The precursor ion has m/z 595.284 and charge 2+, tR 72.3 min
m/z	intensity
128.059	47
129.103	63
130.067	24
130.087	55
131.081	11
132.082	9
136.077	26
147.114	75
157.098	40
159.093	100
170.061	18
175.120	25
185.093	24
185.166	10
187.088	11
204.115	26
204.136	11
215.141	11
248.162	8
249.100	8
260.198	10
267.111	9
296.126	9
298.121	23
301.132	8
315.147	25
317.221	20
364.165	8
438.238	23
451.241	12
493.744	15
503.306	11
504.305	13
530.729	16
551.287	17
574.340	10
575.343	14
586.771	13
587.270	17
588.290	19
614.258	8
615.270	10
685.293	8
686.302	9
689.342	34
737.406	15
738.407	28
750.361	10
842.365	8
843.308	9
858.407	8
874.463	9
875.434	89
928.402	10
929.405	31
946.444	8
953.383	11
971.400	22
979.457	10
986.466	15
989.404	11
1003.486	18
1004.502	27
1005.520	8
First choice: WQWTHFER
Confidence: very strong, 99%
Formula: C57H72N16O13
Calculated monoisotopic mass: 1188.5465 Da
Cleavages seen: 5 of 7
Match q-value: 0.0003
Order not shown by the fragments: H5-E7
Interpreted peaks: 159.093 imm. W, 175.120 y1, 298.121 b2-NH3, 315.147 b2, 586.771 p-NH3++, 587.270 p-NH3++ 13C, 588.290 y4, 689.342 y5, 1003.486 y7

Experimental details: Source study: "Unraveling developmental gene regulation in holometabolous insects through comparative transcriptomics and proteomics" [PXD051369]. The sample was sourced from Bombyx mori. The sample: material: whole animal; time: egg, freshly laid (white); stage: egg. Protein cleavage by trypsin. Data were collected with HCD fragmentation on Orbitrap Exploris 480.